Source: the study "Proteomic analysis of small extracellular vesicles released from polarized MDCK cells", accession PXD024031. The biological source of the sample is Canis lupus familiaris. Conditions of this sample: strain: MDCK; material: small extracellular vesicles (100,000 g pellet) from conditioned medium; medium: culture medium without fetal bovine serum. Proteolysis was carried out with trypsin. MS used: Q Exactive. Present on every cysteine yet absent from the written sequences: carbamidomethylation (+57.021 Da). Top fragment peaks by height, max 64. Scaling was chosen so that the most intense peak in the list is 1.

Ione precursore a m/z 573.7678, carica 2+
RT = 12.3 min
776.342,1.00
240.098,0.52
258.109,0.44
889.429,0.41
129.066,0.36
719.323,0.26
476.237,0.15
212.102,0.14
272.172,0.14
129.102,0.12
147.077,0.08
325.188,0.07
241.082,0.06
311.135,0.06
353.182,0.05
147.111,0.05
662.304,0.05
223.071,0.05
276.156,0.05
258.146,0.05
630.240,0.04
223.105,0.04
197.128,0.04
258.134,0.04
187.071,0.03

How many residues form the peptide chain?
Peptide length = 11 residues.

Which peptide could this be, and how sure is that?
EQIGGGEAEEK
Match confidence: very strong, 99%
Alternative assignments: none

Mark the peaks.
129.102,y1-H2O
147.111,y1
187.071,GE internal
240.098,b2-H2O
241.082,b2-NH3
258.109,b2
258.146,y2-H2O
276.156,y2
353.182,b3-H2O
476.237,y4
662.304,y6
719.323,y7
776.342,y8
889.429,y9

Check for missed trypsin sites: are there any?
None.